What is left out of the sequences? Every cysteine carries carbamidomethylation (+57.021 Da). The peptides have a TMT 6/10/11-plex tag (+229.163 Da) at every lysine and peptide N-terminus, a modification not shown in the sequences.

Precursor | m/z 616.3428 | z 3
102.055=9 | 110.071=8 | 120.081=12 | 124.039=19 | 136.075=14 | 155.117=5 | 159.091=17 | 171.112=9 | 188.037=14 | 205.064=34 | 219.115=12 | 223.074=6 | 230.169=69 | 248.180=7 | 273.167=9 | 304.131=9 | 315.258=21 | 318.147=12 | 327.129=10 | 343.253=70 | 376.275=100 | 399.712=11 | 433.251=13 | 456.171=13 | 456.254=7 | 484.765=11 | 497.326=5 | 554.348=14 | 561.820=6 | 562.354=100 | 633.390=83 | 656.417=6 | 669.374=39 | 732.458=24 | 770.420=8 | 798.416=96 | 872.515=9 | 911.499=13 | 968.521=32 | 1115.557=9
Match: LPGGN[Deamidated]EIGM[Oxidation]VAWK, confident
Formula: C78[13C]8H137N17[15N]2O23S | Share of listed intensity explained: 84% | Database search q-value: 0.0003 | From protein: Acetyl-CoA carboxylase 1 (Acaca, Q5SWU9) | Residues: 1650-1662 | Protein's organism: Mus musculus
Peaks accounted for:
376.275,y1
562.354,y2
633.390,y3
732.458,y4
343.253,b1
497.326,b3
554.348,b4
669.374,b5
798.416,b6
911.499,b7
968.521,b8
1115.557,b9
273.167,y2-NH3 2+
872.515,y6-CH4SO
315.258,a1
770.420,a6
171.112,int. IG
205.064,int. GM[Oxidation]
304.131,int. GM[Oxidation]V
318.147,int. IGM[Oxidation]
327.129,int. PGGN[Deamidated]
456.171,int. PGGN[Deamidated]E
102.055,E immonium
159.091,W immonium
230.169,tag ion

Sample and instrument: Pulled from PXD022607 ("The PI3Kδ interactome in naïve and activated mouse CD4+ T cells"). Source species: Mus musculus. Sample conditions: material: CD4+ T cell blasts; extract: streptavidin affinity purification; mixed: p110δ-AviTag vs control pull-down, unstimulated vs TCR-stimulated. The protein sample was treated with trypsin for digestion. Run on Q Exactive Plus, fragmented with HCD.